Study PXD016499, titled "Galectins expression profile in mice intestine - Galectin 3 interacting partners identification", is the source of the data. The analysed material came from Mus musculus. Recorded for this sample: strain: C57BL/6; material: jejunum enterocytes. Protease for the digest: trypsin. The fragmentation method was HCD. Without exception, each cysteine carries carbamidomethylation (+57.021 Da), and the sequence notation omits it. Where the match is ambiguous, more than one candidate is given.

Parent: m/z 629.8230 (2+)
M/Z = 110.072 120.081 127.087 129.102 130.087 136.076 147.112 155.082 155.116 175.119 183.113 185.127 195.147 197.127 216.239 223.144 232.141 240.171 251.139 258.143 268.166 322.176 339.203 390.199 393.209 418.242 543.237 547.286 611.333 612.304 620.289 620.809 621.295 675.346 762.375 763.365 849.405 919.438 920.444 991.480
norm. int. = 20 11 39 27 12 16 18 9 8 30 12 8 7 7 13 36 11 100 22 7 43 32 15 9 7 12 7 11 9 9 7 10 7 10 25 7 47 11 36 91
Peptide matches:
* (+26)-QIAASSQESVGR	65%
Fragment assignments:
a1+	127.087
b1+	155.082
y1+	175.119
internal-IA	185.127
y2+	232.141
a2+	240.171
b2-NH3+	251.139
b2+	268.166
b3-NH3+	322.176
b3+	339.203
b4-NH3+	393.209
y4+	418.242
y5+	547.286
y6+	675.346
y7+	762.375
y8+	849.405
y9+	920.444
y10+	991.480